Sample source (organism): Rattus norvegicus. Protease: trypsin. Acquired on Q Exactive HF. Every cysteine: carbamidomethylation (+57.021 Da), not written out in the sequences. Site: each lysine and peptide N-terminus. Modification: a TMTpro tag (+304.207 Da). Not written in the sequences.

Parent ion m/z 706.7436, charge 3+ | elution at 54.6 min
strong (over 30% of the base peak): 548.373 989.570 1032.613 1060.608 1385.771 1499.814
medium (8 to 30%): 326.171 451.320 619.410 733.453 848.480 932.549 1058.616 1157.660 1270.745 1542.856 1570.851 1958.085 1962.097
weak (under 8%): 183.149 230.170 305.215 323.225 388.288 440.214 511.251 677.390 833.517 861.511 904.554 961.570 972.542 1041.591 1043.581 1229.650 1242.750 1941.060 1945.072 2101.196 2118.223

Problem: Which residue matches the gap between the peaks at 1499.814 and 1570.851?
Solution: That is a gap of 71.037, so it matches alanine (A) (residue mass 71.037).

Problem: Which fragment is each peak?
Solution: y1+ +K = 451.320 | y2+ +P = 548.373 | y3+ +A = 619.410 | y4+ +N = 733.453 | y5+ +D = 848.480 | y6+ +L = 961.570 | y7+ +P = 1058.616 | b3+ +RSE = 677.390 | b5+ +AL = 861.511 | b6+ +A = 932.549 | b7+ +G = 989.570 | b8+ +A = 1060.608 | b9+ +P = 1157.660 | b10+ +L = 1270.745 | b11+ +D = 1385.771 | b12+ +N = 1499.814 | b13+ +A = 1570.851 | y7-NH3+ = 1041.591 | b7-NH3+ = 972.542 | b8-NH3+ = 1043.581 | a5+ = 833.517 | a6+ = 904.554 | a8+ = 1032.613 | a10+ = 1242.750 | a13+ = 1542.856 | precursor+ = 2118.223 | internal PLD = 326.171 | internal PLDN = 440.214 | internal PLDNA = 511.251 | whole tag = 305.215

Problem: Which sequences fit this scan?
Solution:
1) RSEALAGAPLDNAPK: almost certain